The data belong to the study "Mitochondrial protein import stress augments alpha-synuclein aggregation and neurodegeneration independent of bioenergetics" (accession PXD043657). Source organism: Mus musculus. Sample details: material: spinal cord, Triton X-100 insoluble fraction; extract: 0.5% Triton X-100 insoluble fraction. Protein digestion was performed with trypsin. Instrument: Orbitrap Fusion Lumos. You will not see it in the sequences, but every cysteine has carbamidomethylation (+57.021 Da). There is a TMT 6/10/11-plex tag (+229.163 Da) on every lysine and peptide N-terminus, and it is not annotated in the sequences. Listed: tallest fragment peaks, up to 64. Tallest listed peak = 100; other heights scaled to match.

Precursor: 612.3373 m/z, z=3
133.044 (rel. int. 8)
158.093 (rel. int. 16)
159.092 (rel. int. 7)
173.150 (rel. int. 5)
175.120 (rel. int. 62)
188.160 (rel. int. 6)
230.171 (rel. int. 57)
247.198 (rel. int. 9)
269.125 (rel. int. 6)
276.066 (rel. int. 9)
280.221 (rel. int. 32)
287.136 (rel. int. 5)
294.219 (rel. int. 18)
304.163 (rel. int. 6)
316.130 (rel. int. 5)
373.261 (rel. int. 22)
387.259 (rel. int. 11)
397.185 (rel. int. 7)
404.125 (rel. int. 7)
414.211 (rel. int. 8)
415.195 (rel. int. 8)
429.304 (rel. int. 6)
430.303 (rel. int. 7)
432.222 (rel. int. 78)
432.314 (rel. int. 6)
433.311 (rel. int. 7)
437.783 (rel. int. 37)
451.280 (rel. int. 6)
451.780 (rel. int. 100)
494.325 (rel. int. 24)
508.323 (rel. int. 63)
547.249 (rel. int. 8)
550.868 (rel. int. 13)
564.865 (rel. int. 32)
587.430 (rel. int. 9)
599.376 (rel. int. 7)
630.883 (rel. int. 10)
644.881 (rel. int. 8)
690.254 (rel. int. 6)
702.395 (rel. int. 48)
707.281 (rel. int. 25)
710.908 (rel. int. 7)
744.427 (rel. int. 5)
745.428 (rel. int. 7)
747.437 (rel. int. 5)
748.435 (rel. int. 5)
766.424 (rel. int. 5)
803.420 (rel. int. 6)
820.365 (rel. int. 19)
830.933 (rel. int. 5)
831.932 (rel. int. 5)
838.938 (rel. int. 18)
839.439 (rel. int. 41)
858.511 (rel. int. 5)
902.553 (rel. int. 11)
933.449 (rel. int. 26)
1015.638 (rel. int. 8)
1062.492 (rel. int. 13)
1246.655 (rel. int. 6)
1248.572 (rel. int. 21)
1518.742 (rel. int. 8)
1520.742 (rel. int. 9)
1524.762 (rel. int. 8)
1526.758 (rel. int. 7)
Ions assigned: 175.120 [y1 +R] | 304.163 [y2 +E] | 432.222 [y3 +Q] | 547.249 [y4 +D] | 707.281 [y5 +C] | 820.365 [y6 +I] | 933.449 [y7 +L] | 1062.492 [y8 +E] | 1248.572 [y9 +W] | 587.430 [b1 +K] | 294.219 [b1++] | 387.259 [b2++ +W] | 902.553 [b3 +E] | 451.780 [b3++] | 1015.638 [b4 +L] | 508.323 [b4++] | 564.865 [b5++ +I] | 644.881 [b6++ +C] | 702.395 [b7++ +D] | 766.424 [b8++ +Q] | 158.093 [y1-NH3] | 287.136 [y2-NH3] | 414.211 [y3-H2O] | 415.195 [y3-NH3] | 690.254 [y5-NH3] | 276.066 [int(CD)] | 316.130 [int(WE)] | 404.125 [int(CDQ)] | 133.044 [immonium C(cam)] | 159.092 [immonium W] | 230.171 [cleaved tag]
Top candidate: KWELICDQER, 0.99
Explained intensity: 66%; Backbone bonds with an ion: 9 of 9; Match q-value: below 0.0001; Measured neutral mass: 1833.990 Da; Residues whose order the peaks leave open: none